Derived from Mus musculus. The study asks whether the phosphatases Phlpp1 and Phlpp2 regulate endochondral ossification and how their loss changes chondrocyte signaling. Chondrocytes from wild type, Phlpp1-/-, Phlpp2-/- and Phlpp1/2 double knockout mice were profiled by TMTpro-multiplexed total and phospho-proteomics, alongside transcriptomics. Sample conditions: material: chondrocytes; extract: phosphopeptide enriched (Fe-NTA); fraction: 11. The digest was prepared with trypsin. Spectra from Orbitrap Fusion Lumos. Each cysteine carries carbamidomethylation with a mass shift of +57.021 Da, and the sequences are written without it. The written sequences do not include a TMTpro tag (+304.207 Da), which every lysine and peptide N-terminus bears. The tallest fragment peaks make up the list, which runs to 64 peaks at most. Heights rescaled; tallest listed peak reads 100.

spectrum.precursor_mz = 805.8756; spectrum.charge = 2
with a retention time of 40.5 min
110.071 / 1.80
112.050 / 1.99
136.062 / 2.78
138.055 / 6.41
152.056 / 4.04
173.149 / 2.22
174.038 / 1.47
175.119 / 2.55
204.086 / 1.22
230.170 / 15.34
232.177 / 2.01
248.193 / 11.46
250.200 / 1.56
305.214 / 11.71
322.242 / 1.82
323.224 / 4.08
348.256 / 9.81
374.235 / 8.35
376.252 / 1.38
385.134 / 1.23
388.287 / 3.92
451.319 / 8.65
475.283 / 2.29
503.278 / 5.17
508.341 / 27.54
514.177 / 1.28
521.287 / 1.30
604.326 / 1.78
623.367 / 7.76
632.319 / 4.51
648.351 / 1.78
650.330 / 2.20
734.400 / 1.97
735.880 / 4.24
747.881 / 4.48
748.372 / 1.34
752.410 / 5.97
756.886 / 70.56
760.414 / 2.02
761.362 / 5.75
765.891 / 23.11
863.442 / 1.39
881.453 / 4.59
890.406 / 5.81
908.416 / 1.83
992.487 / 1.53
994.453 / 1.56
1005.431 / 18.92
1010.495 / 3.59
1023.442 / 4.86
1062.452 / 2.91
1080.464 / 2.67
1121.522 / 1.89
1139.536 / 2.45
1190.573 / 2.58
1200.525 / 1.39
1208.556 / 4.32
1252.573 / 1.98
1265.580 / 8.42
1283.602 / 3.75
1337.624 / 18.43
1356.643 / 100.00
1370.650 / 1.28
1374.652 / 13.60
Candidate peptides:
* S[Phospho]EEEEDGK (confidence 99%)
Monoisotopic mass: 1609.7370 Da; Mass error: -0.2 ppm; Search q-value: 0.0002; Species: Mus musculus; Precursor neutral mass: 1609.737 Da; Stretches of unproven order: none
Peak identities: 305.214 -> intact tag | 451.319 -> y1 | 503.278 -> b2-H3PO4 | 508.341 -> y2 | 623.367 -> y3 | 632.319 -> b3-H3PO4 | 734.400 -> y4-H2O | 752.410 -> y4 | 756.886 -> prec-H3PO4 2+ | 761.362 -> b4-H3PO4 | 863.442 -> y5-H2O | 881.453 -> y5 | 890.406 -> b5-H3PO4 | 992.487 -> y6-H2O | 1005.431 -> b6-H3PO4 | 1010.495 -> y6 | 1062.452 -> b7-H3PO4 | 1121.522 -> y7-H2O | 1139.536 -> y7